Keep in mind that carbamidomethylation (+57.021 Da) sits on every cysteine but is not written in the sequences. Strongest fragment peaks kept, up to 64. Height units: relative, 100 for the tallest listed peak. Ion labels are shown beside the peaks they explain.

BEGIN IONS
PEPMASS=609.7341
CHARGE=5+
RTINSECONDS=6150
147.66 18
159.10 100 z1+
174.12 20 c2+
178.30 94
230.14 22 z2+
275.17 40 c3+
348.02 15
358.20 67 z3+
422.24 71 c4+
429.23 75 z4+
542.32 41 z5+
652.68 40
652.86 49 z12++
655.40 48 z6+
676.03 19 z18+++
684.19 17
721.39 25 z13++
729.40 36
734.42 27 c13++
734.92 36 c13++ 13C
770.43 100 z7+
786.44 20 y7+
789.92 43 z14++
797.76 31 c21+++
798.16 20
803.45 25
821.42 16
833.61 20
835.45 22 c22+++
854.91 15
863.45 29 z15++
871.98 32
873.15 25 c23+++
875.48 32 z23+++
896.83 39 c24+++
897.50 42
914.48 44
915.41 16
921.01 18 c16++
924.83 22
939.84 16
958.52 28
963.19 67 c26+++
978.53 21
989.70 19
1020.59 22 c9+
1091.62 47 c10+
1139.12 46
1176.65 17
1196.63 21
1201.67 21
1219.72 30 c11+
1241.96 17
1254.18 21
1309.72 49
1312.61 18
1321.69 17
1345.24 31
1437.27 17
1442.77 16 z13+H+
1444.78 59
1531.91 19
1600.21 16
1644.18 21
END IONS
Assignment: GVTFLFPIQAKTFHHVYSGKDLIAQAR
Assignment confidence: confident, 99%
Elemental formula: C143H218N38O36; Precursor mass error: -1.8 ppm; Share of listed intensity explained: 56%; Backbone bonds with an ion: 18 of 26; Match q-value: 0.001; Species: Homo sapiens; Precursor neutral mass: 3043.634 Da; Residues the ladder does not order: G1-V2, L5-Q9, Y17-K20

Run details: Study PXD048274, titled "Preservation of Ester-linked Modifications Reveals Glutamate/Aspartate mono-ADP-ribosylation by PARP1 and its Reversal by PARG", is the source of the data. The sample material stems from Homo sapiens. Experimental condition: strain: U2OS; material: cells; genotype: HPF1 knockout; treatment: hydrogen peroxide; dose: 2 mM; time: 10 min; extract: whole cell lysate, mono-ADP-ribose peptide enrichment. The protease used was trypsin. Fragment spectra were generated by ETD and measured on Orbitrap Fusion Lumos.